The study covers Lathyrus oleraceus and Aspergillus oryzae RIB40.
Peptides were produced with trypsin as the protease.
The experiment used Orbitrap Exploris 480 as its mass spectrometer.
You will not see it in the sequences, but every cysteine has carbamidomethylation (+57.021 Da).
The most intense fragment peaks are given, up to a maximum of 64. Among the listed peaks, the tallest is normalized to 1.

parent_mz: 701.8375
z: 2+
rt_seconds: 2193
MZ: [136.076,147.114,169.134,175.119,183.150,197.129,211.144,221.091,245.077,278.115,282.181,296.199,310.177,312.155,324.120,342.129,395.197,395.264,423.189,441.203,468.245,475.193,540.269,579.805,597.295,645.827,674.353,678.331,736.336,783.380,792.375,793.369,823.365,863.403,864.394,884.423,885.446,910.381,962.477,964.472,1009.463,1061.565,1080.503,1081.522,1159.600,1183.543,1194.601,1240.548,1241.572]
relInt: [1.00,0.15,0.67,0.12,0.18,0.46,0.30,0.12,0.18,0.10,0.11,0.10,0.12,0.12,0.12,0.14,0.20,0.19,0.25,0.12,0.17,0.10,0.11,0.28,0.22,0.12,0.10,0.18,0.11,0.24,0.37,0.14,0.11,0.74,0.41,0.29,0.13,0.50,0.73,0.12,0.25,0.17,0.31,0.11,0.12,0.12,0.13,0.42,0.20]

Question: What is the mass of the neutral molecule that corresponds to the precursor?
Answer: 1401.660 Da; that is (m/z − 1.00728) times 2.

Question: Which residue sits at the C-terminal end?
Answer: Lysine, symbol K.

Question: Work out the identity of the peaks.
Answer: y1 +K at 147.114; y6 at 678.331; y7 +N at 792.375; y8 +A at 863.403; y9 +V at 962.477; y10 +V at 1061.565; y11++ +P at 579.805; b2 +ED at 245.077; b3 +P at 342.129; b4 +V at 441.203; b5 +V at 540.269; b3-H2O at 324.120; b4-H2O at 423.189; int(PVV) at 296.199; int(DPV) at 312.155

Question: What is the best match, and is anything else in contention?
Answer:
- EDPVVANLNCGSK - 0.99